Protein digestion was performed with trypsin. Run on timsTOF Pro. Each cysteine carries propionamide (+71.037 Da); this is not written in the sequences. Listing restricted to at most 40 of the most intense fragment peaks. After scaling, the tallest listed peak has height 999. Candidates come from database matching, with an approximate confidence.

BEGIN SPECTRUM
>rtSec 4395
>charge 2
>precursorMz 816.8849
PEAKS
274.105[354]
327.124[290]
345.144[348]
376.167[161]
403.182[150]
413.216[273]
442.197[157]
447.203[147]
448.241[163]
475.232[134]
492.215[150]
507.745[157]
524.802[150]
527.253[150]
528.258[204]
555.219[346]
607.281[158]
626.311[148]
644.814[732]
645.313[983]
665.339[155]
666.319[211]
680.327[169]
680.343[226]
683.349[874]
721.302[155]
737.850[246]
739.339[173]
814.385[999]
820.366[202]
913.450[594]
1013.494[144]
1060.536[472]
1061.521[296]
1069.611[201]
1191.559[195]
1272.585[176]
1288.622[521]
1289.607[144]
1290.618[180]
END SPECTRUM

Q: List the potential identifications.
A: {"SADAPMFVMGVNHEK": "99%"}

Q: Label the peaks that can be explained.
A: 274.105 [b3], 327.124 [b4-H2O], 345.144 [b4], 413.216 [y3], 442.197 [b5], 527.253 [y4], 555.219 [b6-H2O], 644.814 [y11^2], 645.313 [y11^2 iso1], 665.339 [y6-H2O], 666.319 [y6-NH3], 680.327 [y12^2], 683.349 [y6], 737.850 [y13^2], 814.385 [y7], 913.450 [y8], 1060.536 [y9], 1191.559 [y10], 1288.622 [y11]

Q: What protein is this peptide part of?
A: Glyceraldehyde-3-phosphate dehydrogenase (GAPDH, P04406), residues 125 to 139.